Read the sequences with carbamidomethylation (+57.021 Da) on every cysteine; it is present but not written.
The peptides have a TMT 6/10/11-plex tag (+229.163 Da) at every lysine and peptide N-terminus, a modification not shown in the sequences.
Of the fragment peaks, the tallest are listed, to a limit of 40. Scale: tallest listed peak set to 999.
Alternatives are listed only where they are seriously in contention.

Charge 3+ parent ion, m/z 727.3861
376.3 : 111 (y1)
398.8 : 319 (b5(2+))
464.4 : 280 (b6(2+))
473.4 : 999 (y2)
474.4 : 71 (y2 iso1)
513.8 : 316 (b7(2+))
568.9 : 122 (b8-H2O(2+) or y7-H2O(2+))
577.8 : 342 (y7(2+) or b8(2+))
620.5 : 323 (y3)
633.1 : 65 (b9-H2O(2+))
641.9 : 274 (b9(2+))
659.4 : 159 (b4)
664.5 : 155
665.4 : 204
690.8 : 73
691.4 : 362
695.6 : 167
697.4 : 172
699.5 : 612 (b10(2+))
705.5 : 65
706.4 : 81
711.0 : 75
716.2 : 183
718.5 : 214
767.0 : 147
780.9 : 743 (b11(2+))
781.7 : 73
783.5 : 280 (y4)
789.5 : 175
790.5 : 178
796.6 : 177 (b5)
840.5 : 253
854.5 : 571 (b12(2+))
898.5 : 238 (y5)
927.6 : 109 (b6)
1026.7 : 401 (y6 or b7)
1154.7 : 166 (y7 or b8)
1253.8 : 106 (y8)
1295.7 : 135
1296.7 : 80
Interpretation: MALNHMVQQDYFPK (prob. 0.99)
Modified residues: only the fixed ones; Calculated monoisotopic mass: 2179.1324 Da; Share of listed intensity explained: 71%; Source protein: Ran GTPase-activating protein 1 (RANGAP1, P46060); Position in protein: 540-553; Taxon: Homo sapiens; Peptide ends: one end was not made by the enzyme; Residues whose order the peaks leave open: M1-N4

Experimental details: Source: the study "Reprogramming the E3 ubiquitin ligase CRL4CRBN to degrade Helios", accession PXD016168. Sampled organism(s): Homo sapiens. Conditions of this sample: run type: fraction series; strain: Jurkat; material: cells; health: T-cell acute lymphoblastic leukemia cell line; time: 4 hours; tmt channels: vehicle (DMSO) x3, ALV1 1 µM, ALV2 1 µM; fraction: 20. For digestion, trypsin was used. Setup: Orbitrap Fusion Lumos, CID. The fragment scans are low resolution (about ±0.5 m/z).